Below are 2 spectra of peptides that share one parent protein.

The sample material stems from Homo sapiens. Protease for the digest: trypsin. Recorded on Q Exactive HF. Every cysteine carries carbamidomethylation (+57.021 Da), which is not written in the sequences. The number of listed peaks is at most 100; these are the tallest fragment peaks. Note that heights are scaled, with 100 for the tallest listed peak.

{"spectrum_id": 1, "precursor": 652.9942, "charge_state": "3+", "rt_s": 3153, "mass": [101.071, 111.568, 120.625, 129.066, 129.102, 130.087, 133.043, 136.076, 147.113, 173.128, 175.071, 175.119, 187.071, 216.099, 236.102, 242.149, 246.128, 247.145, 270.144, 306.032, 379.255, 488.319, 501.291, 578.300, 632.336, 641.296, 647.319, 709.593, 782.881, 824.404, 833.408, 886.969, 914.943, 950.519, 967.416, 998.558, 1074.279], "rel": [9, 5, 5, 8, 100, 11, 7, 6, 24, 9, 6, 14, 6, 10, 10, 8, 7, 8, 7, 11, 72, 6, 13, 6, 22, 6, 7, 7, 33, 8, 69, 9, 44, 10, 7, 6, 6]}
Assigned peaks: y1 (175.119), y4 (488.319), y6 2+ (379.255), y8 2+ (501.291), y10 2+ (632.336), y13 2+ (782.881), y14 2+ (833.408), y15 2+ (914.943), y14-H2O 2+ (824.404), p-NH3 3+ (647.319), int GE (187.071), immonium Y (136.076)
Hits:
1. KYTGEDFDEDLRTVLR | 0.99

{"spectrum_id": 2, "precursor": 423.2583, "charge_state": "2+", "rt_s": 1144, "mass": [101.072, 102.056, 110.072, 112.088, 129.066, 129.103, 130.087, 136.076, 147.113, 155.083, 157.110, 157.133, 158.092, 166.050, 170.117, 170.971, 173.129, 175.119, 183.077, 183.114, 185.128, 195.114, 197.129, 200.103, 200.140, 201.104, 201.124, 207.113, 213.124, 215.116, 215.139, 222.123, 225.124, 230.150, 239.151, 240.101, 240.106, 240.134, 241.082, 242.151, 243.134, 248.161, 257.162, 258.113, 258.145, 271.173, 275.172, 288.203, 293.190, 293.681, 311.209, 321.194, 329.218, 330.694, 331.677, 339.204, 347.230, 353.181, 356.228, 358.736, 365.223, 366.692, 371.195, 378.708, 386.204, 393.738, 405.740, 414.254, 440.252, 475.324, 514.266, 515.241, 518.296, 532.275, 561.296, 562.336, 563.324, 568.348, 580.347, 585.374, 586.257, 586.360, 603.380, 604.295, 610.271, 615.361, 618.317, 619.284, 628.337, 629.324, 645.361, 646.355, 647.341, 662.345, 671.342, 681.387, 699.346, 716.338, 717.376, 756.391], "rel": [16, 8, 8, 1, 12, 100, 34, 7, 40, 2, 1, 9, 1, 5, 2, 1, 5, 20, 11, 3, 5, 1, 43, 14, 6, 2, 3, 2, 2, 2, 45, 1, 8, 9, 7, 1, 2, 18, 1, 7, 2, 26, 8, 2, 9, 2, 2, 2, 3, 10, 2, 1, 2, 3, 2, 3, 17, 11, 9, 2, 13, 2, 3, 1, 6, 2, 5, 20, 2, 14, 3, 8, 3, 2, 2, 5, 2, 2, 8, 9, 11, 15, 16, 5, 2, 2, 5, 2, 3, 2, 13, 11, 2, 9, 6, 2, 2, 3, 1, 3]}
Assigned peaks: y1 (147.113), y2 (248.161), y3 (347.230), y4 (475.324), y5 (603.380), y6 2+ (358.736), b2 (243.134), b3 (371.195), y1-H2O (129.103), y1-NH3 (130.087), y2-H2O (230.150), y3-H2O (329.218), y5-H2O (585.374), y5-NH3 (586.360), y5-H2O 2+ (293.190), y5-NH3 2+ (293.681), b2-H2O (225.124), b3-H2O (353.181), b5-H2O (580.347), b6-H2O (681.387), a1 (102.056), a2 (215.139), p-H2O 2+ (414.254), int QKV (356.228), immonium Q (101.072)
Hits:
1. EIQKVTK | 0.99

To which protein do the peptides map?
Cytoplasmic dynein 1 heavy chain 1 (DYNC1H1, Q14204).